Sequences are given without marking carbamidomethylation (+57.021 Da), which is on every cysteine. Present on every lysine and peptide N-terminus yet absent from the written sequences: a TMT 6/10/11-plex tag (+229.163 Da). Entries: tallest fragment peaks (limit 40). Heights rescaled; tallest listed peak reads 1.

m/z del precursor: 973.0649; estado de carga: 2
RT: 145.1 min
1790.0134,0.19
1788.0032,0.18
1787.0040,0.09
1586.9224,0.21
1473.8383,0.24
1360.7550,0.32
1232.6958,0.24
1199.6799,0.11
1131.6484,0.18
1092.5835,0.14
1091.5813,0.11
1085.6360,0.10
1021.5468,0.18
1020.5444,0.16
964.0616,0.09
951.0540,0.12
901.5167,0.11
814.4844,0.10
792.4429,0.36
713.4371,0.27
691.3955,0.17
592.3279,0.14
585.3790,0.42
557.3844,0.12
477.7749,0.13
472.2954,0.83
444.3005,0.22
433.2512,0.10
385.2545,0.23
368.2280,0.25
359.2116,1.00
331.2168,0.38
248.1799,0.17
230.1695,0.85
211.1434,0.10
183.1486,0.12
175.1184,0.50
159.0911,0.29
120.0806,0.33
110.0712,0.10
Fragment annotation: y1 at 175.1184 | y3 at 385.2545 | y10 at 1131.6484 | y11 at 1232.6958 | y12 at 1360.7550 | y13 at 1473.8383 | y14 at 1586.9224 | b1 at 359.2116 | b2 at 472.2954 | b3 at 585.3790 | b4 at 713.4371 | b5 at 814.4844 | b6 at 901.5167 | b8 at 1085.6360 | b9 at 1199.6799 | y3-17 at 368.2280 | a1 at 331.2168 | a2 at 444.3005 | a3 at 557.3844 | precursor-18(2+) at 964.0616 | internal-PL-28 at 183.1486 | internal-PL at 211.1434 | F immonium at 120.0806 | whole tag at 230.1695
Candidates, best first:
- ELIQTSALNFLTPLR (confidence 99%)
Mods: only the fixed ones; Molecular formula: C86[13C]4H150N21[15N]O25; Theoretical neutral mass: 1944.1247 Da; Mass error: -4.9 ppm; Share of listed intensity explained: 74%; Backbone bonds with an ion: 10 of 14; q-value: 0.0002; From protein: Endophilin-B1 (Sh3glb1, Q9JK48); Location: 134-148; Protein's organism: Mus musculus; Neutral mass: 1944.115 Da

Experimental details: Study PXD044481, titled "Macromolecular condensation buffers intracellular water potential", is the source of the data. Species of origin: Mus musculus. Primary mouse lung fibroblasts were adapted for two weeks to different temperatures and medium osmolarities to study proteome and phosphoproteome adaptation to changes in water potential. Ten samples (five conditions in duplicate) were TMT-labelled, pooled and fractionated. Recorded for this sample: material: primary lung fibroblasts; tmt channels: control, hypoosmotic, hyperosmotic, low temperature, high temperature (duplicates) mixed in one run. Peptides were produced with trypsin as the protease. Spectra were recorded on Q Exactive using HCD fragmentation.